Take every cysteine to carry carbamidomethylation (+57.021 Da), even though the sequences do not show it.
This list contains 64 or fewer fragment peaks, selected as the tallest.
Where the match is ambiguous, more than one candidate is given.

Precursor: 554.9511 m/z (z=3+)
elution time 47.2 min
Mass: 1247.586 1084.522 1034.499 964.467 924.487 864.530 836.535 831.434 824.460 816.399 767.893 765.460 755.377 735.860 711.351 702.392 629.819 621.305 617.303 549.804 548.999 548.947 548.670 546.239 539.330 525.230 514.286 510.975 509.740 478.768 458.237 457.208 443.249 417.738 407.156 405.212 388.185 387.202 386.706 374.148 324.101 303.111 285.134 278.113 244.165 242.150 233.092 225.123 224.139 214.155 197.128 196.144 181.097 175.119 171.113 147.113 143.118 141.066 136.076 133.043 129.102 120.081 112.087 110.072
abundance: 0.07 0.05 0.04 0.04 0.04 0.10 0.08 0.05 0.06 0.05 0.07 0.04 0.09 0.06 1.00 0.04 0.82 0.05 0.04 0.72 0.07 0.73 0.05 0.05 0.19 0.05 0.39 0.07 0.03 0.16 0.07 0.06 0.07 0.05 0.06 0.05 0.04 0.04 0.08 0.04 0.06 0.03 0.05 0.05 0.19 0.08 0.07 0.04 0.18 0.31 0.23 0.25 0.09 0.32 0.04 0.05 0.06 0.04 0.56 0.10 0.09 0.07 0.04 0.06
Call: QLYCAAAIGTRPADR (prob. 0.99)
Mods: only the fixed ones
Precursor mass error: +0.4 ppm
Share of listed intensity explained: 72%
Backbone bonds with an ion: 11 of 14
Source protein: Inosine-5'-monophosphate dehydrogenase (A0A0F7SXB9)
Protein's organism: Phaffia rhodozyma
Observed mass: 1661.831 Da
Order not shown by the fragments: G9-R11, A13-D14
Marked peaks: 175.119 [y1 +R] | 181.097 [y3^2 +AD] | 458.237 [y4 +P] | 386.706 [y7^2 +GTR] | 443.249 [y8^2 +I] | 478.768 [y9^2 +A] | 514.286 [y10^2 +A] | 549.804 [y11^2 +A] | 629.819 [y12^2 +C] | 711.351 [y13^2 +Y] | 767.893 [y14^2 +L] | 242.150 [b2 +QL] | 405.212 [b3 +Y] | 755.377 [y7-NH3] | 621.305 [y12-NH3^2] | 224.139 [b2-H2O] | 225.123 [b2-NH3] | 387.202 [b3-H2O] | 388.185 [b3-NH3] | 735.860 [b14-H2O^2] | 214.155 [a2] | 548.947 [precursor-H2O^3] | 143.118 [int IG-CO] | 171.113 [int IG] | 303.111 [int CAA] | 324.101 [int YC] | 374.148 [int CAAA] | 112.087 [imm. R-NH3] | 133.043 [imm. C(cam)] | 136.076 [imm. Y]

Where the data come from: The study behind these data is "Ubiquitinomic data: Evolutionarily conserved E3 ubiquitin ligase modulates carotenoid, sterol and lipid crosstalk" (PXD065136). This one is from Phaffia rhodozyma. Peptides were produced with trypsin as the protease. Spectra were recorded on Q Exactive HF-X using HCD fragmentation.